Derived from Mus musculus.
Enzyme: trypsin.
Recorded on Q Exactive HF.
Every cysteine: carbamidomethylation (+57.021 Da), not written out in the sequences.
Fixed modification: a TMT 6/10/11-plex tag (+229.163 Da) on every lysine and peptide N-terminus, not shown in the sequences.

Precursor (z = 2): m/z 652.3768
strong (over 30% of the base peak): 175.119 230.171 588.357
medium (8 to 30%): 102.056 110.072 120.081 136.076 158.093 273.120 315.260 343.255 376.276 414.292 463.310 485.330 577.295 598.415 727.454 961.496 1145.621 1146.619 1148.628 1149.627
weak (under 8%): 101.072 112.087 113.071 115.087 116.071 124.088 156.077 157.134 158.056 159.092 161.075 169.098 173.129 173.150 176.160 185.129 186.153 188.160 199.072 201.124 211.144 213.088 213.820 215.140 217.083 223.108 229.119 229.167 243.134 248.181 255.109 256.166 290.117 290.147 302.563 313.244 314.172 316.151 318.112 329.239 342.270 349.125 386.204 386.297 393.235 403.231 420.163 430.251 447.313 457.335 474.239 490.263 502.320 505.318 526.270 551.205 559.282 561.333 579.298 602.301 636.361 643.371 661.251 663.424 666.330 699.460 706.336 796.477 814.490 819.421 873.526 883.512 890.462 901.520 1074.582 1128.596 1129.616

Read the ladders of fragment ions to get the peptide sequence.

At charge 2+, a precursor m/z of 652.3768 gives a neutral mass of 1302.739 Da.

The y ladder begins at 19.018 (water plus a proton) and is read from the C-terminus:
y1 175.119: +156.101 = R
y2 290.147: +115.028 = D
y3 403.231: +113.084 = L/I
y4 490.263: +87.032 = S
y5 577.295: +87.032 = S
y6 706.336: +129.041 = E
y7 819.421: +113.085 = L/I
y8 890.462: +71.041 = A
y9 961.496: +71.034 = A
From the last y ion to the intact peptide (MH+): 342.25 = L/I with the terminal +229.16

Series: b; read from: N-terminus; start: a proton (1.007):
b1 343.255: +342.248 = L/I with the terminal +229.16
b2 414.292: +71.037 = A
b3 485.330: +71.038 = A
b4 598.415: +113.085 = L/I
b5 727.454: +129.039 = E
b6 814.490: +87.036 = S
b7 901.520: +87.030 = S
What remains between the final b ion and the whole peptide (MH+, less water)? 384.22 = an open gap

The sequence assigned to this spectrum is LAALESSLDR, and its computed mass is 1302.735 Da. These steps cannot tell L from I.

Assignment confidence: 99%
Ions assigned: E immonium at 102.056 | R-NH3 immonium at 112.087 | y1-NH3 at 158.093 | y1 at 175.119 | whole tag at 230.171 | internal AAL at 256.166 | y2-NH3 at 273.120 | y2 at 290.147 | internal ALE at 314.172 | a1 at 315.260 | internal SLD at 316.151 | b1 at 343.255 | y3-NH3 at 386.204 | a2 at 386.297 | y3 at 403.231 | b2 at 414.292 | a3 at 457.335 | b3 at 485.330 | y4 at 490.263 | y5-H2O at 559.282 | y5 at 577.295 | b4 at 598.415 | p-H2O 2+ at 643.371 | a5 at 699.460 | y6 at 706.336 | b5 at 727.454 | b6-H2O at 796.477 | b6 at 814.490 | y7 at 819.421 | a7 at 873.526 | b7-H2O at 883.512 | y8 at 890.462 | b7 at 901.520 | y9 at 961.496